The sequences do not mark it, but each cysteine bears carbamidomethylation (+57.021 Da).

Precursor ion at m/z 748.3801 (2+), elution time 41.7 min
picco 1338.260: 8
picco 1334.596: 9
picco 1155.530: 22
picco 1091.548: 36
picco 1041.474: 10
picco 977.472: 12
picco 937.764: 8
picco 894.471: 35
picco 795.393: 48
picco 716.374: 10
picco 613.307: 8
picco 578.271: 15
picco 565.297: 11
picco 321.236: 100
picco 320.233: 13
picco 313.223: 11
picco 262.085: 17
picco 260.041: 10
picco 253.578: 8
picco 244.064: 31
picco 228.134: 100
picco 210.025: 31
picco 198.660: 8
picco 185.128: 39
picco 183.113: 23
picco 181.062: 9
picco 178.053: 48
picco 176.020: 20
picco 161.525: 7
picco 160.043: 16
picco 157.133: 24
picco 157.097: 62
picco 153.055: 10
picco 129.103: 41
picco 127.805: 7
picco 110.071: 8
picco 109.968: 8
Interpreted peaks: 185.128 y1, 321.236 y2, 565.297 y4, 795.393 y6, 894.471 y7, 1155.530 y9, 578.271 y9^2+, 157.097 b2, 228.134 b3, 1091.548 y9-CH4SO, 129.103 a2, 262.085 int(NM[Oxidation])
Suggested sequence: GVAINM[Oxidation]VTEEDK[Label:13C(6)15N(2)]R[Label:13C(6)15N(4)] (99%)
Molecular formula: C48[13C]12H104N12[15N]6O23S | Monoisotopic mass: 1494.7467 Da | Error: -0.7 ppm | Protein match: Eukaryotic initiation factor 4A-I (EIF4A1, P60842)

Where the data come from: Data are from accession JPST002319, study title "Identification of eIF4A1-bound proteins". The biological source of the sample is Homo sapiens. Conditions of this sample: strain: HEK293; material: cells; extract: streptavidin pulldown; silac mix: light naive cells vs heavy SBP-tagged eIF4A1-expressing cells. The digesting enzyme was trypsin. Mass spectrometer used: Q Exactive.